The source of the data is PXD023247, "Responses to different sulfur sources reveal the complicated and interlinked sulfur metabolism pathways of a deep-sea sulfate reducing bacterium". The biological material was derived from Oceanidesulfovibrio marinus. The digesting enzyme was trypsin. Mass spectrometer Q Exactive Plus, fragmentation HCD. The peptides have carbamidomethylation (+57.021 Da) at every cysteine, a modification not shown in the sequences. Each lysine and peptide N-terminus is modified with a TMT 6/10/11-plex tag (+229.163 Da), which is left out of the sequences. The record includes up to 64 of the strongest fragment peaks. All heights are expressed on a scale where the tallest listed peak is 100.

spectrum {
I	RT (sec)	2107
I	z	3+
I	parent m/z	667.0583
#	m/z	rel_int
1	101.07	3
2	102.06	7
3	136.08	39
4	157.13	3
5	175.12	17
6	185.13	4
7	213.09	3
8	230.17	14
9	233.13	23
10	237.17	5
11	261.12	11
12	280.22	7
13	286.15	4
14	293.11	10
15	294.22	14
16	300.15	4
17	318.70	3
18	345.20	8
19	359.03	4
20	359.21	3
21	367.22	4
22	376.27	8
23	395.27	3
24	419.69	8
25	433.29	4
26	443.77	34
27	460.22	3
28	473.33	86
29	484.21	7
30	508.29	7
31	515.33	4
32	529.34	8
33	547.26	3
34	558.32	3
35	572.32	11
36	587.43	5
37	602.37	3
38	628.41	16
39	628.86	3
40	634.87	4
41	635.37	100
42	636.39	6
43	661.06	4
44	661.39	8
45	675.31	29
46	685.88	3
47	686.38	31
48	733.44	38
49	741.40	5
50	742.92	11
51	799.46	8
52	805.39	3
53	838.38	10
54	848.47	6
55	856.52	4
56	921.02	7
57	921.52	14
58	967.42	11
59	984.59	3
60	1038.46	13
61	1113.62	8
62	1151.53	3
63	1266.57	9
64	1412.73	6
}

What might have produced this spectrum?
{"KPSDEQLDILVQR": "very strong, 99%"}

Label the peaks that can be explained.
101.07	immonium Q
102.06	immonium E
175.12	y1
230.17	tag ion
286.15	y2-NH3
294.22	b1²⁺
443.77	b4²⁺
508.29	b5²⁺
515.33	y4
572.32	b6²⁺
587.43	b1
628.41	y5
628.86	b7²⁺
661.06	parent-H2O³⁺
661.39	parent-NH3³⁺
686.38	b8²⁺
742.92	b9²⁺
799.46	b10²⁺
856.52	y7
984.59	y8
1113.62	y9
1412.73	y12

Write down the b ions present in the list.
b1, b4, b5, b6, b7, b8, b9 and b10.

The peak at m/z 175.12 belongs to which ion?
Ion y1 is the peak at m/z 175.12: the last residue (R), charge 1+.